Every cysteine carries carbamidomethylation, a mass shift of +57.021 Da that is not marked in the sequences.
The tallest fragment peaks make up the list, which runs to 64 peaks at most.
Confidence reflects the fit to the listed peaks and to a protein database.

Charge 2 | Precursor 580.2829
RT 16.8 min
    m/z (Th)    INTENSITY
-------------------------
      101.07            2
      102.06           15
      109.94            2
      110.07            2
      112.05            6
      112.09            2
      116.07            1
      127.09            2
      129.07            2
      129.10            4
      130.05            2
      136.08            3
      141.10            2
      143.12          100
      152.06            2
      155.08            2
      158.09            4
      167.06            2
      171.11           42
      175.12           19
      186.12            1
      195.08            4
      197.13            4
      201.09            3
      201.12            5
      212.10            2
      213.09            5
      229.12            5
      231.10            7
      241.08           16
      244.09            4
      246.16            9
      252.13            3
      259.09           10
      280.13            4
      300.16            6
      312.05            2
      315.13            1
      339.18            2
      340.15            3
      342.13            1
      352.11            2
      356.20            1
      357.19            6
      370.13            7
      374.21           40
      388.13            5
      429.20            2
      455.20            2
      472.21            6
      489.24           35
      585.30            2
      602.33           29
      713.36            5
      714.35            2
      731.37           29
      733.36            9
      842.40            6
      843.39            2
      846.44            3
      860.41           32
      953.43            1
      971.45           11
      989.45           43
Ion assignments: y(1) +R at 175.12, y(2) +A at 246.16, y(3) +Q at 374.21, y(4) +D at 489.24, y(5) +I at 602.33, y(6) +E at 731.37, y(7) +E at 860.41, y(8) +E at 989.45, b(2) +AV at 171.11, b(3) +E at 300.16, b(4) +E at 429.20, y(1)-NH3 at 158.09, y(3)-H2O at 356.20, y(3)-NH3 at 357.19, y(4)-NH3 at 472.21, y(5)-NH3 at 585.30, y(6)-H2O at 713.36, y(7)-H2O at 842.40, y(7)-NH3 at 843.39, y(8)-H2O at 971.45, a(2) at 143.12, internal VE-CO at 201.12, internal VE at 229.12, internal EE-CO at 231.10, internal EE-H2O at 241.08, internal DQ at 244.09, internal EE at 259.09, internal DQA at 315.13, internal EEE-H2O at 370.13, internal EEE at 388.13, immonium Q at 101.07, immonium E at 102.06, immonium R-NH3 at 112.09
Call: AVEEEIDQAR
Certainty: secure
Elemental formula: C47H78N14O20
Monoisotopic mass: 1158.5517 Da
Mass error: -0.4 ppm
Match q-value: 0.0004
Observed mass: 1158.551 Da
Residues whose order the peaks leave open: A1-V2

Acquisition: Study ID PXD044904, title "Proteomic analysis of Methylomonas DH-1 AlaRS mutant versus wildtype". Taxonomy: Methylomonas sp. Recorded for this sample: strain: DH-1; material: cells; medium: nitrate mineral salts medium with 20% methane. The digesting enzyme was trypsin. Measured on Q Exactive Plus (HCD).